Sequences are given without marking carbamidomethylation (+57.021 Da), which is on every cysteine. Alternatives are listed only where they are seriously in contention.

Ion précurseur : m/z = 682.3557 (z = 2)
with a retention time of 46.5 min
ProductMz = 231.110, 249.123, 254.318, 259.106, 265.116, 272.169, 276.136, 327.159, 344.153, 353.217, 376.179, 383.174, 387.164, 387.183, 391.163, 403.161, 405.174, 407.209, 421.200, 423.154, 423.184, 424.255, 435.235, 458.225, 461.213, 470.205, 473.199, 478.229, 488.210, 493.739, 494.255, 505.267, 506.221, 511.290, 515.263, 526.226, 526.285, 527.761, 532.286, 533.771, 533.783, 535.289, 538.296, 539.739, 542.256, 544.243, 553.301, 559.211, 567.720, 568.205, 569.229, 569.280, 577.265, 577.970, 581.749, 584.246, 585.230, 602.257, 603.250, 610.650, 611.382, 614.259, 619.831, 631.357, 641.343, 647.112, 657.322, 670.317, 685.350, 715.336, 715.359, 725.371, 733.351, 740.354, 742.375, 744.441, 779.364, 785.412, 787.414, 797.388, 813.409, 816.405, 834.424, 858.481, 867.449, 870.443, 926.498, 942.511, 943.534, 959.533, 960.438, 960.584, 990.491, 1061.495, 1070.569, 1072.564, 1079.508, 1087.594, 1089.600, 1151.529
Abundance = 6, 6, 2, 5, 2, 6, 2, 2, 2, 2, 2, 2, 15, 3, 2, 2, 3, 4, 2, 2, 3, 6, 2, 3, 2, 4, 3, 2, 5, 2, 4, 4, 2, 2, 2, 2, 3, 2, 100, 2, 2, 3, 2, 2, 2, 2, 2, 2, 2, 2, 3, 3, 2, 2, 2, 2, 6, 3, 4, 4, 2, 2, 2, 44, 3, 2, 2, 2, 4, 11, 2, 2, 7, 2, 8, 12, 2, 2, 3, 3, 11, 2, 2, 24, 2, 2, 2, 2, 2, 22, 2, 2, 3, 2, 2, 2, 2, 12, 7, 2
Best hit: EFQTNLVPYPR, secure
Error: +2.7 ppm; Share of listed intensity explained: 61%; Bonds covered: 8 of 10; Termini: one end was not made by the enzyme; Residues whose order the peaks leave open: E1-F2, P10-R11
Fragment assignments:
mz,ion
272.169,y2
435.235,y3
532.286,y4
631.357,y5
744.441,y6
858.481,y7
959.533,y8
1087.594,y9
405.174,b3
506.221,b4
733.351,b6
515.263,y4-NH3
942.511,y8-NH3
1070.569,y9-NH3
535.289,y9-H2O²⁺
259.106,b2-H2O
387.164,b3-H2O
488.210,b4-H2O
602.257,b5-H2O
603.250,b5-NH3
715.336,b6-H2O
249.123,a2
478.229,a4
276.136,internal FQ
424.255,internal NLVP

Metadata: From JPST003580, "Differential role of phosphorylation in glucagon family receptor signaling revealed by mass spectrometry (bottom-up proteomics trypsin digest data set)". Sample from Homo sapiens. The study asks which C-terminal tail residues of glucagon-family class B1 GPCRs (GCGR, GIPR, GLP-1R) become phosphorylated after agonist stimulation. In this bottom-up dataset, HEK293-derived cells transiently expressing FLAG-tagged GCGR or GIPR were stimulated for 10 min with 1 µM native peptide agonist or DMSO vehicle. In a further GCGR experiment, cells were treated with a biotinylated agonist or antagonist and the receptor was enriched on streptavidin. Receptors were immunoprecipitated or enriched and digested with trypsin for phosphopeptide quantification. Digestion protease: trypsin.